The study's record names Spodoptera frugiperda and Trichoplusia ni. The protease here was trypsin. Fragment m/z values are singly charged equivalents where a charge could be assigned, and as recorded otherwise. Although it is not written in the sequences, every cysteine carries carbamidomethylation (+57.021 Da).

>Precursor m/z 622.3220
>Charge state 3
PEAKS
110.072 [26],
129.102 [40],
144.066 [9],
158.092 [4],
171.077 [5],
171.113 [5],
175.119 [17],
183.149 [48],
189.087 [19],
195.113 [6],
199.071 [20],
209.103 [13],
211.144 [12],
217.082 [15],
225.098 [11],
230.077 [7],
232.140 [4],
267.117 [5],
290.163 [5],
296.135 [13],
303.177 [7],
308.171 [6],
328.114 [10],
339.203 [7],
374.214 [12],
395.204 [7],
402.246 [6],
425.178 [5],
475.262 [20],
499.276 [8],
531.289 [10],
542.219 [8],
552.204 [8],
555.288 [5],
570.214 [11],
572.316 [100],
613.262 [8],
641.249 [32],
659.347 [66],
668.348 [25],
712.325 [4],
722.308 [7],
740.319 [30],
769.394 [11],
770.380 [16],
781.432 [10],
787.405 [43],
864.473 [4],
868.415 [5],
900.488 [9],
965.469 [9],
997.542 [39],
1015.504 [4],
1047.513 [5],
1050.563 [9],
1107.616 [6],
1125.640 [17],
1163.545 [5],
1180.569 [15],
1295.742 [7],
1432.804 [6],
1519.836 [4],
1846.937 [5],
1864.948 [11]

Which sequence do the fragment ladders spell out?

Precursor at m/z 622.3220 and 3+, hence neutral mass 1863.944 Da.

Series: y; read from: C-terminus; start: water plus a proton (19.018):
y1 175.119: +156.101 = R
y2 232.140: +57.021 = G
y3 303.177: +71.037 = A
y4 374.214: +71.037 = A
y5 475.262: +101.048 = T
y6 572.316: +97.054 = P
y7 659.347: +87.031 = S
y8 787.405: +128.058 = Q
y9 900.488: +113.083 = L/I
y10 997.542: +97.054 = P
y11 1125.640: +128.098 = K
y13 1295.742: +170.102 = a gap that could be A + V, or G + L/I
y14 1432.804: +137.062 = H
y15 1519.836: +87.032 = S
From: last y ion; to: whole peptide (MH+); difference: 345.12 = a stretch of undetermined residues

The b-ion series, read from the N-terminus, with a start of 1.007 (one proton):
b2 217.082: +216.075 = a gap that could be D + T, or E + S
b? 570.214: +353.132 = a stretch of undetermined residues
b? 641.249: +71.035 = A
b? 740.319: +99.070 = V
b? 868.415: +128.096 = K
b? 965.469: +97.054 = P

Joining the ladders at b 217.082 and y 1519.836: 129.04 = E

Sequence with mass gaps: (216.075 Da)ESHAVKPLQSPTAAGR. L = Leu or Ile.

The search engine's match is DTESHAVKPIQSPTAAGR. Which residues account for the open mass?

- DT: calculated 216.075, observed 216.075
Calculated mass 1863.944 Da; observed 1863.944 Da.

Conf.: 0.99
Peak assignments: 110.072 (immonium H), 158.092 (y1-NH3), 171.113 (internal AV), 175.119 (y1), 183.149 (internal PI-CO), 189.087 (a2), 199.071 (b2-H2O), 209.103 (internal HA), 211.144 (internal PI), 217.082 (b2), 225.098 (internal SH), 232.140 (y2), 296.135 (internal SHA), 303.177 (y3), 308.171 (internal HAV), 328.114 (b3-H2O), 339.203 (internal PIQ), 374.214 (y4), 395.204 (internal SHAV), 425.178 (internal ESHA), 475.262 (y5), 499.276 (y10++), 542.219 (a5), 552.204 (b5-H2O), 555.288 (y6-NH3), 570.214 (b5), 572.316 (y6), 613.262 (a6), 641.249 (b6), 659.347 (y7), 712.325 (a7), 722.308 (b7-H2O), 740.319 (b7), 769.394 (y8-H2O), 770.380 (y8-NH3), 787.405 (y8), 868.415 (b8), 900.488 (y9), 965.469 (b9), 997.542 (y10), 1125.640 (y11), 1295.742 (y13), 1432.804 (y14), 1519.836 (y15), 1864.948 (precursor)